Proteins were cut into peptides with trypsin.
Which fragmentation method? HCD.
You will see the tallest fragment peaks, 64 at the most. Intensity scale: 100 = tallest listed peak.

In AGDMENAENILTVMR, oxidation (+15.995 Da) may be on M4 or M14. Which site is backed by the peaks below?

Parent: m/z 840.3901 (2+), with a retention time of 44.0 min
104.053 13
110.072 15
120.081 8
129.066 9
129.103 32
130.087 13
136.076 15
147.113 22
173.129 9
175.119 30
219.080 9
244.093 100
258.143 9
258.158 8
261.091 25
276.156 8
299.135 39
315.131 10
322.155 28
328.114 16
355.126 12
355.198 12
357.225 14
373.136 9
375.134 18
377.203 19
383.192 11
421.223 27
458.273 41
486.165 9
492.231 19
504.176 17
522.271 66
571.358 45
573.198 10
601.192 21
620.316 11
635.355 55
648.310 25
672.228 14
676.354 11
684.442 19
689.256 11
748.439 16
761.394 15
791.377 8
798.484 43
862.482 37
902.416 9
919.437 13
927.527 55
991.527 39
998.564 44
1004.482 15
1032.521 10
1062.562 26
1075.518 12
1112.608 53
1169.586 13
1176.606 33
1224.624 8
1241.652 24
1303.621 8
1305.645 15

The site is M14, and the peptide is written AGDMENAENILTVM(ox)R. Modification at M14 explains y4+ at 522.271, y5+ at 635.355 and y8+ at 991.527; modification at M4 does not.

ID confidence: firm
Assigned peaks: 175.119 (y1+ +R), 322.155 (y2+ +M(ox)), 421.223 (y3+ +V), 522.271 (y4+ +T), 635.355 (y5+ +L), 748.439 (y6+ +I), 862.482 (y7+ +N), 991.527 (y8+ +E), 1062.562 (y9+ +A), 1176.606 (y10+ +N), 1305.645 (y11+ +E), 129.066 (b2+ +AG), 244.093 (b3+ +D), 375.134 (b4+ +M), 504.176 (b5+ +E), 689.256 (b7+ +NA), 258.158 (y2-CH4SO+), 357.225 (y3-CH4SO+), 458.273 (y4-CH4SO+), 571.358 (y5-CH4SO+), 684.442 (y6-CH4SO+), 798.484 (y7-CH4SO+), 927.527 (y8-CH4SO+), 998.564 (y9-CH4SO+), 1112.608 (y10-CH4SO+), 1241.652 (y11-CH4SO+), 486.165 (b5-H2O+), 601.192 (b6-NH3+), 672.228 (b7-NH3+), 261.091 (internal ME), 315.131 (internal ENA), 104.053 (immonium M)